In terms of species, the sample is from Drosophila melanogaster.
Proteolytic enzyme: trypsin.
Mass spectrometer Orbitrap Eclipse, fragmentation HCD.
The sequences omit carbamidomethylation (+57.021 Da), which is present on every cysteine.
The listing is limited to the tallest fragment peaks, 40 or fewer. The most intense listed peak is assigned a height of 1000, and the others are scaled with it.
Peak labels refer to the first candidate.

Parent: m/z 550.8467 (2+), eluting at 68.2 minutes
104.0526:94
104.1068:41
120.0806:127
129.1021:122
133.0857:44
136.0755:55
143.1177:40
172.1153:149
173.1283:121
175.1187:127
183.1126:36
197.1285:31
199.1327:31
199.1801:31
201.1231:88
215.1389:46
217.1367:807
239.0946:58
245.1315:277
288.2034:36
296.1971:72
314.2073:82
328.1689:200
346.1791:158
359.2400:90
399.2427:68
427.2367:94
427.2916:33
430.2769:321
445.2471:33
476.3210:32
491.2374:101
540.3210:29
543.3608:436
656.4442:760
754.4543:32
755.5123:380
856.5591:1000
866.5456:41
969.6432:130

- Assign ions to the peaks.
    104.05 Imm-M
  173.13 int TV-28
  175.12 y(1)
  183.11 int TV-18
  197.13 int LT-18
  201.12 int TV
  215.14 int LT
  217.14 a(2)
  245.13 b(2)
  288.20 y(2)
  296.20 int LTV-18
  314.21 int LTV
  328.17 b(3)-18
  346.18 b(3)
  359.24 y(3)
  427.24 b(4)-18
  427.29 int LTVL
  430.28 y(4)
  445.25 b(4)
  476.32 y(9)-18^2+
  540.32 b(5)-18
  543.36 y(5)
  656.44 y(6)
  755.51 y(7)
  856.56 y(8)
  969.64 y(9)

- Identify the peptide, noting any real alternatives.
  1. MLTVLLAALR: very high, 99%

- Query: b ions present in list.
  b2, b3 and b4.